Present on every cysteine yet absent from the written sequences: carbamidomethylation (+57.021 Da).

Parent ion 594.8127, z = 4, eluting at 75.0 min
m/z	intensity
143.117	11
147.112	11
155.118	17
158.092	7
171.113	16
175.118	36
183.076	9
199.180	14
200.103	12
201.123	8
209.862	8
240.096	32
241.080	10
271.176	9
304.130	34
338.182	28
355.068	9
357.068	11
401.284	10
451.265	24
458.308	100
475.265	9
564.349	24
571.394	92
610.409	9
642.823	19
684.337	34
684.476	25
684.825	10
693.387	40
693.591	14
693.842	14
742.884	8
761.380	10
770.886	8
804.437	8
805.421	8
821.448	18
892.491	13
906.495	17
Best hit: RINLLSHDYGDTVAQELLYR (prob. 99%)
Mods: none
Molecular formula: C105H166N30O33
Mass error: -0.7 ppm
Backbone bonds with an ion: 10 of 19
From protein: Mesoderm-specific transcript homolog protein (MEST, Q2HJM9)
Position in protein: 140-159
Organism: Bos taurus
Precursor neutral mass: 2375.222 Da
Residues whose order the peaks leave open: R1-L5, S6-D8, Y9-D11, T12-V13
Ion assignments: 158.092 is y1-NH3, 175.118 is y1, 338.182 is y2, 451.265 is y3, 475.265 is b8^2, 564.349 is y4, 610.409 is b5, 642.823 is b11^2, 684.337 is b12-H2O^2, 684.825 is b12-NH3^2, 693.387 is y5, 742.884 is b13^2, 804.437 is y6-NH3, 821.448 is y6, 892.491 is y7

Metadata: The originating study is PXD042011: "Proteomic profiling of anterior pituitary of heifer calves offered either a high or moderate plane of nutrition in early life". Species of origin: Bos taurus. Recorded for this sample: material: anterior pituitary; time: 21 weeks of age. Digestion: trypsin. Recorded with HCD fragmentation (instrument: Q Exactive HF).